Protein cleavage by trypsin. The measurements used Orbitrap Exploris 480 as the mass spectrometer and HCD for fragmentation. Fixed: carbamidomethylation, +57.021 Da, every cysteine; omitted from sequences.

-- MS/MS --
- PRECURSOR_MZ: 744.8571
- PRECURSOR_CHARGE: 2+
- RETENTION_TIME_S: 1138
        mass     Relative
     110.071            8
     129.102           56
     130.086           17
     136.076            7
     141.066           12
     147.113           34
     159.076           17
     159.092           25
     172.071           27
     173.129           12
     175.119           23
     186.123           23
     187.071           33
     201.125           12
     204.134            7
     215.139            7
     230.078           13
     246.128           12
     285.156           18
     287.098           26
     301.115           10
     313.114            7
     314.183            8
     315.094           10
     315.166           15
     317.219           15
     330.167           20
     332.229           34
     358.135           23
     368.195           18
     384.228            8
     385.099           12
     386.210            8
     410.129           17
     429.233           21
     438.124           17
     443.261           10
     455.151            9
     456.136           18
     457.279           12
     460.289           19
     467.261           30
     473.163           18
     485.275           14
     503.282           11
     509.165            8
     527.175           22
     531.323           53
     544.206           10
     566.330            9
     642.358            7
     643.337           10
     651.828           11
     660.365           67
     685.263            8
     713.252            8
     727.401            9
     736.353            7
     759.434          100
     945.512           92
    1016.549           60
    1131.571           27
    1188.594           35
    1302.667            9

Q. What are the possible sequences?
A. ADNGDAWVEAQGKK
ID confidence: 98%

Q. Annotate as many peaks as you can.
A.
- y_7, 759.434
- y_8, 945.512
- y_6, 660.365
- y_9, 1016.549
- y_1-H2O, 129.102
- y_5, 531.323
- y_11, 1188.594
- y_3, 332.229
- y_1, 147.113
- b_2, 187.071
- int(NG), 172.071
- y_10, 1131.571
- int(DNG), 287.098
- immonium W, 159.092
- b_4, 358.135
- int(GK), 186.123
- b_6-NH3, 527.175
- y_4, 460.289
- b_5-NH3, 456.136
- b_5, 473.163
- a_2, 159.076
- y_1-NH3, 130.086
- int(DN), 230.078
- y_12 2+, 651.828
- b_3, 301.115
- b_6, 544.206
- y_6-NH3, 643.337
- y_4-NH3, 443.261
- b_5-H2O, 455.151
- b_7-NH3, 713.252
- int(QGK), 314.183
- precursor-NH3 2+, 736.353
- y_6-H2O, 642.358